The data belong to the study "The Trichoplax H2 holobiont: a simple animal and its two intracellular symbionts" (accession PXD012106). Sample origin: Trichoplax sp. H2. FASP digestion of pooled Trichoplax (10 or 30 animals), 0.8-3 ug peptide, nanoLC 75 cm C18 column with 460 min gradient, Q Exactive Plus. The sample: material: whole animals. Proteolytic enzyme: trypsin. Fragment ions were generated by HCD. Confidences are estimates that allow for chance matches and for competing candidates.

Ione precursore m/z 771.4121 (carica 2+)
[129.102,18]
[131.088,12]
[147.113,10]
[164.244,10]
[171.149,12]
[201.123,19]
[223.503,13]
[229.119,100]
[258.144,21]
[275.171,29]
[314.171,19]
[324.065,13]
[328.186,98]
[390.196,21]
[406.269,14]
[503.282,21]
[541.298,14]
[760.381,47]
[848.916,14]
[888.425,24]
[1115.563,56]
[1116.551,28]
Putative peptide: LDVVNLQEQLDQK 0.99
PTMs: none | Explained intensity: 77% | Protein: Axonemal dynein light chain p33 (TRIADDRAFT_27491, B3S206) | Order taken from the database: L1-D2, L6-Q7, E8-Q9
Annotated peaks:
- y(1)-H2O, 129.102
- y(1), 147.113
- a(2), 201.123
- b(2), 229.119
- y(2)-NH3, 258.144
- y(2), 275.171
- int DVV, 314.171
- b(3), 328.186
- y(3), 390.196
- y(4), 503.282
- b(5), 541.298
- y(6), 760.381
- y(9), 1115.563